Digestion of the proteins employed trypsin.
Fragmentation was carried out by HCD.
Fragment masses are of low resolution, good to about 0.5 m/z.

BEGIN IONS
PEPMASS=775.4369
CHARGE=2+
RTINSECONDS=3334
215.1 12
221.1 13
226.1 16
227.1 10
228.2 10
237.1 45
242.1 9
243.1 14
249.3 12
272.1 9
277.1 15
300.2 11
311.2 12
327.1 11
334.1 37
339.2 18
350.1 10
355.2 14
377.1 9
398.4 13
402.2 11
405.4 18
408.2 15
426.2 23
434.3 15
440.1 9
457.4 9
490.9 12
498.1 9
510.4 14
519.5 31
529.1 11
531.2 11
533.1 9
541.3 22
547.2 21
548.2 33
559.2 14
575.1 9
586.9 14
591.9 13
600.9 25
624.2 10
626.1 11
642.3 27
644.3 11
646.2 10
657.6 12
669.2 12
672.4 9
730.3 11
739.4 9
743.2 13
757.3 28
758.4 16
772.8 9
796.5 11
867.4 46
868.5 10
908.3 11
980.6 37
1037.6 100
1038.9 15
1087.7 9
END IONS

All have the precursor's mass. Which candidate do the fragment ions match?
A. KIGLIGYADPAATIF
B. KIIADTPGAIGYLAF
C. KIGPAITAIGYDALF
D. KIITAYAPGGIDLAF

Answer: B

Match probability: 99%
Ion assignments: y2 = 237.1; b2 = 242.1; a3 = 327.1; y3 = 350.1; b3 = 355.2; b4-H2O = 408.2; b4 = 426.2; b11++ = 519.5; b5 = 541.3; b6 = 642.3; b7 = 739.4; b8 = 796.5; b9 = 867.4; b9 M+1 = 868.5; y9 = 908.3; b10 = 980.6; b11 = 1037.6